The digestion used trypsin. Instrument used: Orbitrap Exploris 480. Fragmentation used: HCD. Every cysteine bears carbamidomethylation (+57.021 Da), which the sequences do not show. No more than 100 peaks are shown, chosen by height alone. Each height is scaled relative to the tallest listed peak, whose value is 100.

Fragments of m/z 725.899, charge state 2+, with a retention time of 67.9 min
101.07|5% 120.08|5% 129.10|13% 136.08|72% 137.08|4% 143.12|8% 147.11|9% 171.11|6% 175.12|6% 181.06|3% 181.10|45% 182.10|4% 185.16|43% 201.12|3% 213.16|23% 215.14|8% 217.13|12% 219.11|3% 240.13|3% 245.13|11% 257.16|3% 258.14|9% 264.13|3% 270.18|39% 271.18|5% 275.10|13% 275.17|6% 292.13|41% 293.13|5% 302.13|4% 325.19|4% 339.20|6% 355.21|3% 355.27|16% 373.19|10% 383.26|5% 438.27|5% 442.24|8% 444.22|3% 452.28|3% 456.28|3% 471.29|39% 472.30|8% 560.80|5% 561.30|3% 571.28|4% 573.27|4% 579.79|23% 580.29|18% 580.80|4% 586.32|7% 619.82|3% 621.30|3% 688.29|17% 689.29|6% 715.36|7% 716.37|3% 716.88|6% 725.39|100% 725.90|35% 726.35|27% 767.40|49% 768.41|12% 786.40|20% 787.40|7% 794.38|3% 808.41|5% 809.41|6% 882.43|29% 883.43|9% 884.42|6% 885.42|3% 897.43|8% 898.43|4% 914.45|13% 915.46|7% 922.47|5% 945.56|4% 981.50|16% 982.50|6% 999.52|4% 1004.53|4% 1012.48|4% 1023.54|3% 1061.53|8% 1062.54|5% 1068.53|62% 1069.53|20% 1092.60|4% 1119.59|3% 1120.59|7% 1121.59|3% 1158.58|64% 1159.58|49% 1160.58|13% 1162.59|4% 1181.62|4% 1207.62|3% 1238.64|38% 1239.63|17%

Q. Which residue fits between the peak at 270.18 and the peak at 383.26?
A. The residue matching the gap of 113.08 is leucine or isoleucine (L/I), residue mass 113.08.

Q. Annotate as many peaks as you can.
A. y1 = 147.11, y3 = 355.21, y4 = 442.24, y5 = 571.28, y7 = 767.40, y8 = 882.43, y9 = 981.50, y10 = 1068.53, y11 = 1181.62, y12 = 1238.64, y12^2 = 619.82, b2 = 213.16, b3 = 270.18, b4 = 383.26, y1-H2O = 129.10, y2-NH3 = 201.12, b5-H2O = 452.28, a2 = 185.16, a4 = 355.27, parent^2 = 725.90, int(GIS-H2O) = 240.13, int(GIS) = 258.14, int(SVD) = 302.13, int(PVESHA) = 621.30, b3+i = 271.18, y7+i = 768.41, y8+i = 883.43, y9+i = 982.50, y10+i = 1069.53, y12+i = 1239.63

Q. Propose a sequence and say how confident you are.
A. VIGISVDPVESHAK, probability 99%
Looks chimeric with: YQPFQAEDPVQK/2 at m/z 725.36, with y2 = 275.17, b2 = 292.13, y4 = 471.29, y5 = 586.32, y6 = 715.36, y7 = 786.40, y8 = 914.45, y9 = 1061.53, y10 = 1158.58